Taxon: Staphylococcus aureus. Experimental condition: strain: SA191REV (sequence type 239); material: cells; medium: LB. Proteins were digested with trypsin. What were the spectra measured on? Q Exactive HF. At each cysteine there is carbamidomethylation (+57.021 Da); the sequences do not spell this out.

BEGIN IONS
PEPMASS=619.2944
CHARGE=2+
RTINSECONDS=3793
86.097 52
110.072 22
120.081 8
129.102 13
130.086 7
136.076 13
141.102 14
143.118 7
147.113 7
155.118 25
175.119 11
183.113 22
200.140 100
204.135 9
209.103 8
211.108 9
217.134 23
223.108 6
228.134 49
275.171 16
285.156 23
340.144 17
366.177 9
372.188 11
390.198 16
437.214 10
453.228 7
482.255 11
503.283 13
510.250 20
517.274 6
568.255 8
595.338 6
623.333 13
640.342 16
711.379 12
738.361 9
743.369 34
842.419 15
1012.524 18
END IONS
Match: YSPFPEEVNR [90%]
PTMs: none | Calculated monoisotopic mass: 1236.5775 Da | Error: -2.6 ppm | Matched intensity: 14% | Cleavages seen: 3 of 9
Assigned peaks:
- immonium F, 120.08
- immonium Y, 136.08
- y1, 175.12
- a2, 223.11
- y6^2+, 372.19
- y7-NH3^2+, 437.21
- y4, 517.27
- y6, 743.37